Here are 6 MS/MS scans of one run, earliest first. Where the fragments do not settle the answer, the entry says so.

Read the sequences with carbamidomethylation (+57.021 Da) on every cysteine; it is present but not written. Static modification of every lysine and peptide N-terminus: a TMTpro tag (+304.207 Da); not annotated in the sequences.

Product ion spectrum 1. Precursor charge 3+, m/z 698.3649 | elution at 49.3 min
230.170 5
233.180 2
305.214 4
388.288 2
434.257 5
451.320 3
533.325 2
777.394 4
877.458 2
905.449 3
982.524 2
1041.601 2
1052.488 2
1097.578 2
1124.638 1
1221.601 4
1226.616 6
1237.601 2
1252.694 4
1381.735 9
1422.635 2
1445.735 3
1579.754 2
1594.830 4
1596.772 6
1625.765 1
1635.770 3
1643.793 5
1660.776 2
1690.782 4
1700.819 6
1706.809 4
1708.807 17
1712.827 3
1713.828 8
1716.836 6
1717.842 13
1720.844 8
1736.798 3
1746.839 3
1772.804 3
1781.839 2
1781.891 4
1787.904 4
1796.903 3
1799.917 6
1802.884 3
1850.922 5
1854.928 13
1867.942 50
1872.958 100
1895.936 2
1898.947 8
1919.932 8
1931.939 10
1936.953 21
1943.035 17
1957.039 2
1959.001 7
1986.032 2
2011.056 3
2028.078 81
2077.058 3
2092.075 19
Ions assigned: none made
Match: no confident match

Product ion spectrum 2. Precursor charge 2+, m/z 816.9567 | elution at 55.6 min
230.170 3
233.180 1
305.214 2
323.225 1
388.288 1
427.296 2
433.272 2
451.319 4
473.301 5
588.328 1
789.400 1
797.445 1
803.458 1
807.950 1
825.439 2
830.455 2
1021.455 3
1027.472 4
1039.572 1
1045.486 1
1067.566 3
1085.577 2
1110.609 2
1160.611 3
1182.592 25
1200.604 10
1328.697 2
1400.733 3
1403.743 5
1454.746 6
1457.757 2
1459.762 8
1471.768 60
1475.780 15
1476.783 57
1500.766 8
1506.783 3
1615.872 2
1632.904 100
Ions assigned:
ion	m/z
y1 +K	451.319
y4 +LE[Cation:Na]D	830.455
b1 +Q	433.272
b4 +LQE	803.458
b6 +LE[Cation:Na]	1067.566
b7 +D	1182.592
a6	1039.572
p-18^2+	807.950
p	1632.904
tag ion	305.214
Match: QLQELEDK + a sodium ion in place of a proton (+21.982 Da) (site open)
Confidence: 40%
Alternative assignments: none

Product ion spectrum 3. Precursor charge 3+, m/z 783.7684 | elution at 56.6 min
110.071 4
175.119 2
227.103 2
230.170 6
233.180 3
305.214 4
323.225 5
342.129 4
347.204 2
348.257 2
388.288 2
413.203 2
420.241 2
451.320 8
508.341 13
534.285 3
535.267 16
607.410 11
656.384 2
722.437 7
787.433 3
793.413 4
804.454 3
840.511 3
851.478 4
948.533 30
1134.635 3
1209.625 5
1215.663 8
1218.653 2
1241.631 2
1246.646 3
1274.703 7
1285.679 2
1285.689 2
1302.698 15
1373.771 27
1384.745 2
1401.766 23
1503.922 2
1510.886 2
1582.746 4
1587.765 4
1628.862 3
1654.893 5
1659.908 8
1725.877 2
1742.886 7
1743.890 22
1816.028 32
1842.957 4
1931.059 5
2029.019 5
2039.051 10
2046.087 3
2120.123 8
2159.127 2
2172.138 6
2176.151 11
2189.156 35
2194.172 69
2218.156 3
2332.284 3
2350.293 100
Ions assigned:
ion	m/z
y1 +K	451.320
y2 +G	508.341
y3 +V	607.410
y4 +D	722.437
y5 +E	851.478
y6 +P	948.533
y8 +SV	1134.635
b1 +N[Deamidated]	420.241
b2 +D	535.267
b4 +IR	804.454
b8	1215.663
b9 +S	1302.698
b10 +V	1401.766
b13 +PED	1742.886
b4-17	787.433
b9-17	1285.679
b10-17	1384.745
a9	1274.703
a10	1373.771
internal PED	342.129
internal SVPE	413.203
tag ion	305.214
Match: N[Deamidated]DIRPLSNSVPEDVGK
Confidence: 99%
Alternative assignments: none
Precursor mass error: +0.0 ppm
Source protein: Small glutamine-rich tetratricopeptide repeat-containing protein beta (Sgtb, Q80W98)
Taxon: Rattus norvegicus

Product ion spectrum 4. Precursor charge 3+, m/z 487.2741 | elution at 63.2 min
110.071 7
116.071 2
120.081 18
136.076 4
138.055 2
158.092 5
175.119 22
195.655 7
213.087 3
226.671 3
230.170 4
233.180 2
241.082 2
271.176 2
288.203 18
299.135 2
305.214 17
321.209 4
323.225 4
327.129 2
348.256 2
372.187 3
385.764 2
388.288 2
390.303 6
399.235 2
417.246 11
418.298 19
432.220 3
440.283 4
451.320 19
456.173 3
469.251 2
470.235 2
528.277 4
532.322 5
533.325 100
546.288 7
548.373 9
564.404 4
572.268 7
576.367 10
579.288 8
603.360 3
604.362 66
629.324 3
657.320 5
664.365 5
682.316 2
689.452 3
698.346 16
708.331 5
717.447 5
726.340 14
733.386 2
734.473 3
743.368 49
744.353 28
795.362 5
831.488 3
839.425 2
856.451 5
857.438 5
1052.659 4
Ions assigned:
ion	m/z
y1 +R	175.119
y2 +L	288.203
y3 +E	417.246
y4 +E	546.288
y5 +T[Dehydrated]	629.324
y6 +N	743.368
y6^2+	372.187
y7 +L	856.451
b1 +I	418.298
b2 +D	533.325
b3 +A	604.362
b4 +L	717.447
b5 +N	831.488
y1-17	158.092
y2-17	271.176
y3-18	399.235
y4-18	528.277
y6-17	726.340
y7-17	839.425
a1	390.303
a3	576.367
a4	689.452
internal T[Dehydrated]E	213.087
internal NT[Dehydrated]E	327.129
internal NT[Dehydrated]EE	456.173
tag ion	305.214
Match: IDALNT[Dehydrated]EELR
Confidence: 85%
Alternative assignments: none
Precursor mass error: +0.1 ppm

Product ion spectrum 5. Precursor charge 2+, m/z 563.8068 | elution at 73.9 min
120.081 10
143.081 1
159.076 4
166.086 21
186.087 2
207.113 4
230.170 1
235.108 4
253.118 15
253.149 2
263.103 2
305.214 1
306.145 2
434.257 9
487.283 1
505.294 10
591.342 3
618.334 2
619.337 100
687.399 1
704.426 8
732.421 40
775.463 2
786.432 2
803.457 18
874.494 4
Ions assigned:
ion	m/z
y1 +F	166.086
y2 +S	253.118
b1 +E	434.257
b2 +A	505.294
b3 +N	619.337
b4 +L	732.421
b5 +A	803.457
b6 +A	874.494
y2-18	235.108
y3-18	306.145
b2-18	487.283
b5-17	786.432
a3	591.342
a4	704.426
a5	775.463
internal AA	143.081
internal AS	159.076
internal AN	186.087
imm(F)	120.081
tag ion	305.214
Match: EANLAASF
Confidence: 99%
Alternative assignments: none
Precursor mass error: -0.0 ppm
Source protein: Dihydrolipoyl dehydrogenase, mitochondrial (Dld, Q6P6R2)
Taxon: Rattus norvegicus

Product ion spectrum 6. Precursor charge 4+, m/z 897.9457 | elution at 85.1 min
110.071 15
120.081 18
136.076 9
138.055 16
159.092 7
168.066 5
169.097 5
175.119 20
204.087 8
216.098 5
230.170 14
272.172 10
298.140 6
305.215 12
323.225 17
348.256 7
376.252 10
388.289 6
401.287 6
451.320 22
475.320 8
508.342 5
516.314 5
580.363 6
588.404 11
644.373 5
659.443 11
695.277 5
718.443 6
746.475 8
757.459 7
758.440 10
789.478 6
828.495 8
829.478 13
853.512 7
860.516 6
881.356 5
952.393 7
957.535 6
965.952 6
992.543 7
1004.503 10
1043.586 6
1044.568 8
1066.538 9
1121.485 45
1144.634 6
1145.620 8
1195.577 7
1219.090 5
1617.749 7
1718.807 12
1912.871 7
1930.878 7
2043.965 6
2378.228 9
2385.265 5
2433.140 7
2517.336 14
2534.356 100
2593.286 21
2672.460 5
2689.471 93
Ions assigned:
ion	m/z
y1 +R	175.119
y3 +II	401.287
y4 +D	516.314
y5 +Q	644.373
y6 +I	757.459
y7 +A	828.495
y8 +Q[Deamidated]	957.535
y9 +S	1044.568
y10 +T	1145.620
b1 +A	376.252
b2 +V	475.320
b3 +L	588.404
b4 +A	659.443
b5 +S	746.475
b7 +MD	992.543
b13	1718.807
b15 +PD	1930.878
b15^2+	965.952
b16 +I	2043.965
b15-18	1912.871
a1	348.256
imm(H)	110.071
tag ion	305.215
Match: AVLASMDNENMHTPDIGGQGTTSQ[Deamidated]AIQDIIR
Confidence: 70%
Alternative assignments: AVLASMDNENMHTPDIGGQGTTSQAIQ[Deamidated]DIIR (15%)
Source protein: Isocitrate dehydrogenase [NAD] subunit gamma 1, mitochondrial (Idh3g, P41565)
Taxon: Rattus norvegicus

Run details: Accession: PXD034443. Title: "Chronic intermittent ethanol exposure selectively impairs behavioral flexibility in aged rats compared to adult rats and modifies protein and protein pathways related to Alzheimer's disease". Taxonomy: Rattus norvegicus. Recorded for this sample: material: hippocampus; time: young adult (8 weeks old at start); tmt mix: ethanol gavage and water gavage rats; fraction: 18. Digested with trypsin. Measurements were performed with Q Exactive HF as the instrument.